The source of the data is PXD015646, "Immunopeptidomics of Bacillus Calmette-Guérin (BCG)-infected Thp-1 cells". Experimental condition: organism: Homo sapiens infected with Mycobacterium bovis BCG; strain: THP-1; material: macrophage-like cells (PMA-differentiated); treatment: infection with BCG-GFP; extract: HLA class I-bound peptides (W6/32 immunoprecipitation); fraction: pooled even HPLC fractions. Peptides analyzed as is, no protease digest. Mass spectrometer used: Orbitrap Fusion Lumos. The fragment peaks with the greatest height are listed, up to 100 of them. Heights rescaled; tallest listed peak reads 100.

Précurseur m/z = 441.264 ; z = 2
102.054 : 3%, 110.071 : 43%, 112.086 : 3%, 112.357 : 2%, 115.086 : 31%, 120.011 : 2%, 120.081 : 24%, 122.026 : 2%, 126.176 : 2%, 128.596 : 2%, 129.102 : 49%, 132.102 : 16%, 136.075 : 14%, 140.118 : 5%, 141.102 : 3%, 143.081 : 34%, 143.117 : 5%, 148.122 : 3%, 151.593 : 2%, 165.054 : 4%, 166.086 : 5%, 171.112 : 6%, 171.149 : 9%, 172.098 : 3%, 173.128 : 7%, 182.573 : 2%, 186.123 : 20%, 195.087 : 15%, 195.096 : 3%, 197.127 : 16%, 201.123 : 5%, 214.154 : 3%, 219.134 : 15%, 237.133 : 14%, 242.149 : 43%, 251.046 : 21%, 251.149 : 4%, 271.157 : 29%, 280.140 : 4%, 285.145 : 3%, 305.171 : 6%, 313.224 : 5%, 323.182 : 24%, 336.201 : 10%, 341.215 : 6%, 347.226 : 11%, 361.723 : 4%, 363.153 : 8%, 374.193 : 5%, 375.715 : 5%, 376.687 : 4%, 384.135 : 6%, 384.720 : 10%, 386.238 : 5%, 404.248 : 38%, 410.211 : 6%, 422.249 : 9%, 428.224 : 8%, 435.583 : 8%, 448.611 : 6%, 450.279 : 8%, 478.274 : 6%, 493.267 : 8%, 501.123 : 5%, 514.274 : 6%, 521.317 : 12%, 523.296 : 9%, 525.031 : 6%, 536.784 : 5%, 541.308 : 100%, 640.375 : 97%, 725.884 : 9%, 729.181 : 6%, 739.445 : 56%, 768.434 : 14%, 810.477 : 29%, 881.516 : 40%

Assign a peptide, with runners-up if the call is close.
AAVVHGKSL
Reliability: confident
Next best: nothing close

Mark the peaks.
541.308,y5+
640.375,y6+
739.445,y7+
242.149,b3+
110.071,H immonium
881.516,p+
404.248,y4+
143.081,b2+
115.086,a2+
271.157,y5++
810.477,y8+
323.182,int. HGK
186.123,int. GK
132.102,y1+
219.134,y2+
195.087,int. HG
237.133,int. VH
347.226,y3+
336.201,int. VVH
422.249,int. VHGK
523.296,y5-H2O+
450.279,a5+
341.215,b4+
410.211,int. HGKS
478.274,b5+
171.112,int. AV
201.123,y2-H2O+
143.117,int. AV-CO
313.224,a4+
386.238,y4-H2O+
375.715,b8++
214.154,a3+